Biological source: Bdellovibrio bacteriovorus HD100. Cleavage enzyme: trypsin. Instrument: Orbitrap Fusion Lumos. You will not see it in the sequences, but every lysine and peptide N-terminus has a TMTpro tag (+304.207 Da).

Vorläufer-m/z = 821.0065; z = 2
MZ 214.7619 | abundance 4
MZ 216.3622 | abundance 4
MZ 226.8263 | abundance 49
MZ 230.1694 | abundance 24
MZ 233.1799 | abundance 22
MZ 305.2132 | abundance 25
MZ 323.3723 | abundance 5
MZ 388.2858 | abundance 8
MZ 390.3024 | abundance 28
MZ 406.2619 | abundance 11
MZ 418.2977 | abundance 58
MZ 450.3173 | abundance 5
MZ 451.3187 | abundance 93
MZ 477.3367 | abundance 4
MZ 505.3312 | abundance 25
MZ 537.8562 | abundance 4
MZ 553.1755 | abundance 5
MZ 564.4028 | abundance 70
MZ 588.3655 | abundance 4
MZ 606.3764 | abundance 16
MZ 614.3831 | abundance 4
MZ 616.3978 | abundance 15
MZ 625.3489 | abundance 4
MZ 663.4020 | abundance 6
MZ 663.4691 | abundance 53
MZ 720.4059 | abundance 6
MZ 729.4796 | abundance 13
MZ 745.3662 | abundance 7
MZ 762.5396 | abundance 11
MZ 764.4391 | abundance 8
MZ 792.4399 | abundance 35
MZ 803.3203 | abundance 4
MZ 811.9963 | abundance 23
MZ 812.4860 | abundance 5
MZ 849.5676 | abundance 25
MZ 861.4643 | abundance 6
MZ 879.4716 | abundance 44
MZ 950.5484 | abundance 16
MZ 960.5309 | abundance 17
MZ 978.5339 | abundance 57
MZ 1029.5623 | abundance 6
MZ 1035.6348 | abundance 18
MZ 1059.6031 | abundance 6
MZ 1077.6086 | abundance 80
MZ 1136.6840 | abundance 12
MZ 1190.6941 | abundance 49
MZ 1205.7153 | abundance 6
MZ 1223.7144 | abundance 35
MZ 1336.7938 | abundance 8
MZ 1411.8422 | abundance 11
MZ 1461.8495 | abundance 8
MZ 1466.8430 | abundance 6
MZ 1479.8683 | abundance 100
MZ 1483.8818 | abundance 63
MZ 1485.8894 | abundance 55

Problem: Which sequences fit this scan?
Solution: LSTGESVVIK, very high

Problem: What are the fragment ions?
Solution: tag ion = 305.21 | a1 = 390.30 | b1 = 418.30 | y1 = 451.32 | a2 = 477.34 | b2 = 505.33 | y2 = 564.40 | b3-H2O = 588.37 | b3 = 606.38 | b4 = 663.40 | y3 = 663.47 | y4 = 762.54 | b5 = 792.44 | parent-H2O++ = 812.00 | parent-NH3++ = 812.49 | y5 = 849.57 | b6-H2O = 861.46 | b6 = 879.47 | a7 = 950.55 | b7-H2O = 960.53 | b7 = 978.53 | y7 = 1035.63 | b8-H2O = 1059.60 | b8 = 1077.61 | y8 = 1136.68 | b9 = 1190.69 | y9 = 1223.71

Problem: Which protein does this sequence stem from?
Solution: Gene product involved in ubiquinone production (aarF, Q6MQN8), residues 101 to 110.